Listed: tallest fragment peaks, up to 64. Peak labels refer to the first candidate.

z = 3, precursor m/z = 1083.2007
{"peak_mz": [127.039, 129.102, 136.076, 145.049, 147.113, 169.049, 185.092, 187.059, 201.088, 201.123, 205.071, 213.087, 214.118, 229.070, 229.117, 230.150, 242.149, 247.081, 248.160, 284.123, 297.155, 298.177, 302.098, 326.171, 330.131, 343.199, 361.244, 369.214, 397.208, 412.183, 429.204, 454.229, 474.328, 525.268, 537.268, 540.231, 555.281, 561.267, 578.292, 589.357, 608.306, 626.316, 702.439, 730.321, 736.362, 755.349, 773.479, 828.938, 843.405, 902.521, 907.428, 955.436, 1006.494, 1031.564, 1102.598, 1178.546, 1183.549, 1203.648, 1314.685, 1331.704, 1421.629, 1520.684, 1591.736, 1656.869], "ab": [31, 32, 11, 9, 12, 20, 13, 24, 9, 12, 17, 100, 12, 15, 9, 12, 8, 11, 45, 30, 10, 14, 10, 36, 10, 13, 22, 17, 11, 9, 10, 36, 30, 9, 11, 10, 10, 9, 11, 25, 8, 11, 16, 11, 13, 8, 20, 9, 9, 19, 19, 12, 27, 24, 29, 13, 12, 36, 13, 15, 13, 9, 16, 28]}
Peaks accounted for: 147.113 -> y1, 248.160 -> y2, 361.244 -> y3, 474.328 -> y4, 589.357 -> y5, 702.439 -> y6, 773.479 -> y7, 902.521 -> y8, 1031.564 -> y9, 1102.598 -> y10, 1203.648 -> y11, 1331.704 -> y12, 1656.869 -> y15, 828.938 -> y15^2, 230.150 -> b2, 578.292 -> b5, 736.362 -> b7, 907.428 -> b9, 1006.494 -> b10, 1178.546 -> b12, 1421.629 -> b15, 1520.684 -> b16, 1591.736 -> b17, 129.102 -> y1-H2O, 1314.685 -> y12-NH3, 561.267 -> b5-NH3, 185.092 -> int PD-CO, 201.088 -> int AE, 201.123 -> int DI-CO, 213.087 -> int PD, 214.118 -> int NV, 229.117 -> int DI, 242.149 -> int IQ, 284.123 -> int APD, 302.098 -> int GDE, 326.171 -> int PDI, 330.131 -> int AEE, 343.199 -> int IQT, 397.208 -> int APDI, 454.229 -> int PDIQ, 626.316 -> int PDIQTA, 136.076 -> Y immonium
Assignment: KTYGQSAGNVGDEGGVAPDIQTAEEALDLITK
Estimated confidence: very high, 99%
Lower-ranked matches: -
Modified residues: none
Elemental formula: C138H223N37O53
Theoretical neutral mass: 3246.5892 Da
Precursor mass error: -2.7 ppm
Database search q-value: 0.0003
Protein: Enolase (ENO, Q9HDT3)
Protein positions: 199-230
Neutral mass: 3246.580 Da
Stretches of unproven order: K1-T2, Y3-Q5, S6-A7, G8-N9, G11-D12, E13-G15, P18-I20

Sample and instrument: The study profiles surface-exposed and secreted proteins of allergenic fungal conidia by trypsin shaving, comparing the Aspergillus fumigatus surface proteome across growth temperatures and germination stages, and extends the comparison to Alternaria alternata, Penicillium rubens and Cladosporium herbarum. Sample details: organism: Alternaria alternata; material: resting conidia. The peptides come from proteins digested with trypsin. MS/MS acquired on Q Exactive.